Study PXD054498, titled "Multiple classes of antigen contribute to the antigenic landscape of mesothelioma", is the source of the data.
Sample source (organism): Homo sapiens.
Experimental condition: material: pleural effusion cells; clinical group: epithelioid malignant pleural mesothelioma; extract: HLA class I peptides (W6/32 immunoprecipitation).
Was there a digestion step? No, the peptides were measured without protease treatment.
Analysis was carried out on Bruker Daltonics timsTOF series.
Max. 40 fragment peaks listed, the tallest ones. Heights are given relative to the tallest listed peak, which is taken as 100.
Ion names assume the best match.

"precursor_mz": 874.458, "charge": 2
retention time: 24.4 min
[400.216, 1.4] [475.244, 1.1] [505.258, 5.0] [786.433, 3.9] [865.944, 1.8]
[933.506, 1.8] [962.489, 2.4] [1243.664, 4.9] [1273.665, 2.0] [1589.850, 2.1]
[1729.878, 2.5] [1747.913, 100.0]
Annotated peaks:
y5 505.258
y8 786.433
y9 933.506
y13 1273.665
y16 1589.850
b5 475.244
b10 962.489
b13 1243.664
precursor-NH3++ 865.944
precursor 1747.913
Matches: {"SASTKGPSVFPLAPSSKS": "very likely, 90%"}
Formula: C77H126N20O26; Monoisotopic mass: 1746.9152 Da; Backbone bonds with an ion: 5 of 17; Protein: Immunoglobulin gamma-1 heavy chain (P0DOX5); Organism: Homo sapiens; Observed mass: 1746.901 Da; Order taken from the database: S1-A2, S3-K5, G6-V9, P11-A13, P14-S18